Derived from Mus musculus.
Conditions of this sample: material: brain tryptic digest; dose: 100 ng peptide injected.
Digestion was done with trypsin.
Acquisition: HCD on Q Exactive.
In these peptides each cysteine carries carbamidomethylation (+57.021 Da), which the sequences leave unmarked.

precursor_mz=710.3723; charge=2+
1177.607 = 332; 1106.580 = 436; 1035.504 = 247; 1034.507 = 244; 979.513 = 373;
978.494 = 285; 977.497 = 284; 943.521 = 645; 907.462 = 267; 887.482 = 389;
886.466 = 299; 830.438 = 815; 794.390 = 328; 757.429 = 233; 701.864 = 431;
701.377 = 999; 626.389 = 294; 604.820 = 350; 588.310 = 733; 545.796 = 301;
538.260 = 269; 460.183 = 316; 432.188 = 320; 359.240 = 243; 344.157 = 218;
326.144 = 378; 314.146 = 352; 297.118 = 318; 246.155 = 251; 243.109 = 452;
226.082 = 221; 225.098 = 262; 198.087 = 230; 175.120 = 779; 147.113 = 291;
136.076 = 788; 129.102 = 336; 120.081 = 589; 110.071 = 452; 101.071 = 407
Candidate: QNAYLELGGLGER, 50%; alternatively QNAYIELGGLGER, 50%
These differ only by I and L, which have the same mass.
Measured neutral mass: 1418.730 Da
Fragment matches under the best match: 175.120 = y1, 588.310 = y6, 830.438 = y8, 943.521 = y9, 1106.580 = y10, 243.109 = b2, 314.146 = b3, 344.157 = y3-NH3, 225.098 = b2-H2O, 226.082 = b2-NH3, 297.118 = b3-NH3, 460.183 = b4-NH3, 101.071 = a1, 136.076 = imm Y